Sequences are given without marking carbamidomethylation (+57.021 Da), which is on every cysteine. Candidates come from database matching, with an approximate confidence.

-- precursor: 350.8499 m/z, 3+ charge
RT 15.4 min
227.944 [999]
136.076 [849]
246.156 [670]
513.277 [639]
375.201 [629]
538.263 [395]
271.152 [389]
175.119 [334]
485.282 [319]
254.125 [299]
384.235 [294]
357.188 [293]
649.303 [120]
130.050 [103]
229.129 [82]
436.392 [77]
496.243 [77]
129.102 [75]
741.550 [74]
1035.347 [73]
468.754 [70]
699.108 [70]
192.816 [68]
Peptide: NRLEYEAR
Match probability: 99%
Other possibilities: -
Modifications: none; Elemental formula: C44H71N15O15; Theoretical neutral mass: 1049.5254 Da; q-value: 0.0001; Measured neutral mass: 1049.528 Da; Residues the ladder does not order: none
Peaks accounted for:
175.119 → y1
246.156 → y2
375.201 → y3
538.263 → y4
468.754 → y7^2+
271.152 → b2
384.235 → b3
513.277 → b4
229.129 → y2-NH3
357.188 → y3-H2O
649.303 → y5-H2O
254.125 → b2-NH3
485.282 → a4
136.076 → imm(Y)

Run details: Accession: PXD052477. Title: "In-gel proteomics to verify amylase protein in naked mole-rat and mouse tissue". The study covers Mus musculus and Heterocephalus glaber. Experimental condition: extract: in-gel tryptic digest. Digestion of the proteins employed trypsin. For these measurements the instrument was Orbitrap Exploris 480 and fragmentation was done by HCD.